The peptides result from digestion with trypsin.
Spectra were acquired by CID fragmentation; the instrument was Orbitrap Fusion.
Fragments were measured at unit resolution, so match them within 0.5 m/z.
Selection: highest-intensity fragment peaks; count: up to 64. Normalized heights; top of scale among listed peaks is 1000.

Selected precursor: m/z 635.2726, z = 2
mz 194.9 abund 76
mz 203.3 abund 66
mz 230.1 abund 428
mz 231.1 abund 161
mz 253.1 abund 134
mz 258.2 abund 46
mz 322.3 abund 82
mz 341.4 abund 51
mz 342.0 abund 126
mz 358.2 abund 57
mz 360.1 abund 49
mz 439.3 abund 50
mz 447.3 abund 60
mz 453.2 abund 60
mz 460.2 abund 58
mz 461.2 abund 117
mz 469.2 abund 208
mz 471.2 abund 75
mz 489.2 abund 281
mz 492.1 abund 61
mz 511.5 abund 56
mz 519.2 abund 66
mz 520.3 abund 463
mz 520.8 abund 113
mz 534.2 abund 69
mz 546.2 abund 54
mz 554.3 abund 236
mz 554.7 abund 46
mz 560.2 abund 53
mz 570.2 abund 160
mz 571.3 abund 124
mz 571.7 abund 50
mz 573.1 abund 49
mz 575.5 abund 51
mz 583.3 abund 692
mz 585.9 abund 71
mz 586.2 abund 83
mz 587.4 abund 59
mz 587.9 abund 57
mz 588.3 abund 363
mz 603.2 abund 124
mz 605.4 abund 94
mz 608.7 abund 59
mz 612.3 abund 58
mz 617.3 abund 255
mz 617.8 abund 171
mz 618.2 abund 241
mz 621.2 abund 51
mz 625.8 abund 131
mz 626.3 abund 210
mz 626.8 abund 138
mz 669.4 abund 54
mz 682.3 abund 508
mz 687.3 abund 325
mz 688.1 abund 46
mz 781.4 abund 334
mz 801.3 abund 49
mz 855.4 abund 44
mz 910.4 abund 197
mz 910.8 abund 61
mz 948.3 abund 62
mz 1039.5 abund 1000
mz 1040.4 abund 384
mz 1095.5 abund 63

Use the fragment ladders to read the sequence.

In neutral form, the 2+ precursor at m/z 635.2726 has a mass of 1268.531 Da.

y series, C-terminal end first, starting from the mass of water plus a proton (19.018):
y2 322.3: +303.3 = tentatively F + R, or M(+15.99) + R, order unknown
y3 469.2: +146.9 = maybe F, or M(+15.99)
y4 583.3: +114.1 = N
y5 682.3: +99.0 = V
y6 781.4: +99.1 = V
y7 910.4: +129.0 = E
y8 1039.5: +129.1 = E
Gap from the last y ion to MH+: 230.0 = tentatively D + D, or E + T, or M + V, order unknown

With a proton (1.007) as the starting point, the b ladder from the N-terminus reads:
b2 231.1: +230.1 = tentatively D + D, or E + T, or M + V, order unknown
b3 360.1: +129.0 = E
b4 489.2: +129.1 = E
b5 588.3: +99.1 = V
b6 687.3: +99.0 = V
b7 801.3: +114.0 = N
b8 948.3: +147.0 = maybe F, or M(+15.99)
b9 1095.5: +147.2 = maybe F, or M(+15.99)
(MH+ - H2O) less the final b ion: 156.0 = R

These steps get as far as (230.1 Da)EEVVN(147.0 Da)(147.2 Da)R, leaving the gaps open.

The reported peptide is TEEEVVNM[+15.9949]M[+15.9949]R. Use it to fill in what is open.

230.1 = TE (calculated 230.090)
147.0 = M[+15.9949] (calculated 147.035)
147.2 = M[+15.9949] (calculated 147.035)
Total: 1268.538 Da calculated, 1268.531 Da from the precursor.

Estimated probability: 0.99
Assigned peaks:
- 322.3: y2
- 469.2: y3
- 583.3: y4
- 682.3: y5
- 781.4: y6
- 910.4: y7
- 1039.5: y8
- 520.3: y8 2+
- 231.1: b2
- 360.1: b3
- 489.2: b4
- 588.3: b5
- 687.3: b6
- 801.3: b7
- 948.3: b8
- 1095.5: b9
- 471.2: b4-H2O
- 570.2: b5-H2O
- 669.4: b6-H2O
- 203.3: a2
- 461.2: a4
- 342.0: b3-H2O or y5 2+
- 626.3: parent-H2O 2+
- 1040.4: y8 13C